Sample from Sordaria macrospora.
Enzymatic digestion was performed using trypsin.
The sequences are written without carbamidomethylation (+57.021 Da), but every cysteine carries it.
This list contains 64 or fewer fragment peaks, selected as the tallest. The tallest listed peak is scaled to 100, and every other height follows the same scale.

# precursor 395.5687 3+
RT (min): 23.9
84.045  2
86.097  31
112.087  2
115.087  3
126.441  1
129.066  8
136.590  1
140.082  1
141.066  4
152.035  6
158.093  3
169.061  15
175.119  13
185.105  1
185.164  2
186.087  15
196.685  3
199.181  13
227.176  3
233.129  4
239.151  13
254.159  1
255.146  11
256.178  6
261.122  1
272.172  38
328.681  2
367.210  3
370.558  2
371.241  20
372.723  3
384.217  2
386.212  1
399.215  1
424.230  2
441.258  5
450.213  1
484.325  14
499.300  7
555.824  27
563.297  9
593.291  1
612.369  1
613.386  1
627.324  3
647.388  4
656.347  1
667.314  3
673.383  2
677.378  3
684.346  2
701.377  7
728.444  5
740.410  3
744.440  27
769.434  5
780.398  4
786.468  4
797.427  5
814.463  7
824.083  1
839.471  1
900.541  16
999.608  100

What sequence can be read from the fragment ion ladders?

Precursor m/z 395.5687 at 3+ works out to 1183.684 Da neutral mass.

y series, read from the C-terminus, beginning at water plus a proton (19.018):
y1 175.119: +156.101 = R
y2 272.172: +97.053 = P
y3 371.241: +99.069 = V
y4 484.325: +113.084 = L/I
y5 647.388: +163.063 = Y
y6 744.440: +97.052 = P
y7 900.541: +156.101 = R
y8 999.608: +99.067 = V
From the final y ion to the whole peptide (MH+): 185.08 = a gap that could be A + N, or G + Q

Start at 1.007 (a proton) and follow the b series from the N-terminus:
b2 186.087: +185.080 = a gap that could be A + N, or G + Q
b4 441.258: +255.171 = a gap that could be R + V
b6 701.377: +260.119 = a gap that could be L/I + M(+15.99), or P + Y
b7 814.463: +113.086 = L/I
Beyond the last b ion, up to the whole peptide (MH+, less water): 352.22 = an unresolved gap

Partial sequence: [gap 185.080]VRPYLVPR. L is written for L/I.

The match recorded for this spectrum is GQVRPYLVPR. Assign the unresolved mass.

GQ weighs 185.080, for the gap of 185.080.
Calculated mass 1183.683 Da; observed 1183.684 Da.

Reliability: 99%
Peak identities:
84.045 → imm. Q-NH3
86.097 → imm. L/I
112.087 → imm. R-NH3
136.590 → y2 2+
158.093 → a2
169.061 → b2-NH3
175.119 → y1
186.087 → b2
233.129 → PY-CO internal
254.159 → y2-H2O
255.146 → y2-NH3
256.178 → VR internal
261.122 → PY internal
272.172 → y2
371.241 → y3
372.723 → y6 2+
399.215 → b7-NH3 2+
424.230 → b4-NH3
441.258 → b4
484.325 → y4
555.824 → y9-NH3 2+
647.388 → y5
673.383 → a6
684.346 → b6-NH3
701.377 → b6
744.440 → y6
786.468 → a7
797.427 → b7-NH3
814.463 → b7
900.541 → y7
999.608 → y8